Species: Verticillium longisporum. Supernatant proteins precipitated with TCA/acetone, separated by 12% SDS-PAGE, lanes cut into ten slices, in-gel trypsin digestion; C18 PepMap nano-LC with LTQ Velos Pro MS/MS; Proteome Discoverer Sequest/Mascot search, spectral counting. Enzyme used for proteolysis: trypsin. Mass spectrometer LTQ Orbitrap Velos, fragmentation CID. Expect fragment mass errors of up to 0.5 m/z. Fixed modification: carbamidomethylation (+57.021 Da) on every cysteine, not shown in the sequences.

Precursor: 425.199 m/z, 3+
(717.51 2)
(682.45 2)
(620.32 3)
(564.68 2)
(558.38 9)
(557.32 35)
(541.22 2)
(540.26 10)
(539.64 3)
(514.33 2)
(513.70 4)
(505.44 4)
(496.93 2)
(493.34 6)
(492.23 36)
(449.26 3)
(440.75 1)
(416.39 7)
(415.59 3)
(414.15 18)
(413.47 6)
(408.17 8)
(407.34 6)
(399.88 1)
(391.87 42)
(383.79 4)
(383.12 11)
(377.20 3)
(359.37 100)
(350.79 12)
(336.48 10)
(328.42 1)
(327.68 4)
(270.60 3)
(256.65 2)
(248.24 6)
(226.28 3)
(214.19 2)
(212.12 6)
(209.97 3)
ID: GTHFNPQDETK - almost certain, 99%
Calculated mass: 1272.5735 Da; Matched intensity: 71%; Cleavages seen: 6 of 10; Measured neutral mass: 1272.575 Da; Order not fixed by the main ion series: G1-F4, T10-K11
Marked peaks:
248.24,y2
327.68,b6^2
359.37,y6^2
377.20,y3
383.12,b7-H2O^2 or b7-NH3^2
391.87,b7^2
416.39,y7^2
449.26,b8^2
492.23,y4
493.34,y4 13C
513.70,b9^2
540.26,b5-NH3
541.22,b5-NH3 13C
557.32,b5
620.32,y5
717.51,y6